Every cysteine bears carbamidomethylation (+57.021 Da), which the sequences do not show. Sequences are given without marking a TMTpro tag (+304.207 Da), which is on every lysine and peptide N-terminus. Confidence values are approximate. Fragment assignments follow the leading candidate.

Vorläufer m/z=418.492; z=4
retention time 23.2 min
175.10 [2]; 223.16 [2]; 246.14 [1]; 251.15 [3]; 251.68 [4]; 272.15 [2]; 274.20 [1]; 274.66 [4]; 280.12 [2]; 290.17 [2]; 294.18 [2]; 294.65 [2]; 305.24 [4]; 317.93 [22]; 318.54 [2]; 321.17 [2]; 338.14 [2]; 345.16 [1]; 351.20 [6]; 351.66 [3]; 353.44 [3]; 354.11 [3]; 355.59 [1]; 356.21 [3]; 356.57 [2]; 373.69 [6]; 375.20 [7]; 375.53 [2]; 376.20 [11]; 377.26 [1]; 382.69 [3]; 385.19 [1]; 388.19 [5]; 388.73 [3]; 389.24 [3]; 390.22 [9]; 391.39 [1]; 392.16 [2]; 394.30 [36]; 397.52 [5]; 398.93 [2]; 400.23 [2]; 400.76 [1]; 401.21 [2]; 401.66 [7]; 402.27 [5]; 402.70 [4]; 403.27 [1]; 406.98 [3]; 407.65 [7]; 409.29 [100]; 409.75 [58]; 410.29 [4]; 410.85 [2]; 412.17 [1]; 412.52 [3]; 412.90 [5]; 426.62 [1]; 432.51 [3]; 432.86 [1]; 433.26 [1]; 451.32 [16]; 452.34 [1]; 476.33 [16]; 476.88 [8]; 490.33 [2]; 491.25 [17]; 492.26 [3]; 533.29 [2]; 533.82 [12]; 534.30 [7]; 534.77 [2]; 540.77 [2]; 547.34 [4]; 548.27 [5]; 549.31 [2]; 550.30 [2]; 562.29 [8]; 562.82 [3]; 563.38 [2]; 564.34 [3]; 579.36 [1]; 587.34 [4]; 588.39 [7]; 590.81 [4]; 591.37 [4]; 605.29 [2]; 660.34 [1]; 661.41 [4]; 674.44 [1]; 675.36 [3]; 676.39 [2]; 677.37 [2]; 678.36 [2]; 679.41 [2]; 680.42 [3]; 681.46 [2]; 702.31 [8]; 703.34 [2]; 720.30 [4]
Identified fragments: 451.32 = y1 +K, 588.39 = y2 +H, 476.33 = y5^2+ +IHI, 317.93 = y5^3+, 533.82 = y6^2+ +D, 394.30 = y8^3+ +GG, 376.20 = b1 +A, 491.25 = b2 +D, 548.27 = b3 +G, 720.30 = b5 +GD, 377.26 = b1 13C, 452.34 = y1 13C, 492.26 = b2 13C, 549.31 = b3 13C
Top candidate: ADGGDIHIHK - 99%
Chemical formula: C61[13C]14H121N17[15N]4O21
Matched intensity: 27%
Bonds covered: 7 of 9
Protein: Uncharacterized protein KIAA0930 (KIAA0930, Q6ICG6)
Position in protein: 125-134
Protein's organism: Homo sapiens
Observed mass: 1669.939 Da

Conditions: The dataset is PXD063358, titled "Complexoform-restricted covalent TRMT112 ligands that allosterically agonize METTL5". The sample originates from Homo sapiens. Sample conditions: strain: Ramos; material: cells; extract: streptavidin enrichment of probe-labelled proteins (protein-directed ABPP); method: TMT multiplex, MS3, Orbitrap; multiplexed conditions: DMSO or competitors FWG-1A, FWG-1B, FWG-2A, FWG-2B (50 µM, 3 h) followed by alkyne probes FWG-3A, FWG-3B, FWG-4A, FWG-4B (10 µM, 1 h); fraction: 06. The peptides come from proteins digested with trypsin. The method of fragmentation was CID. The fragment scans are low resolution (about ±0.5 m/z).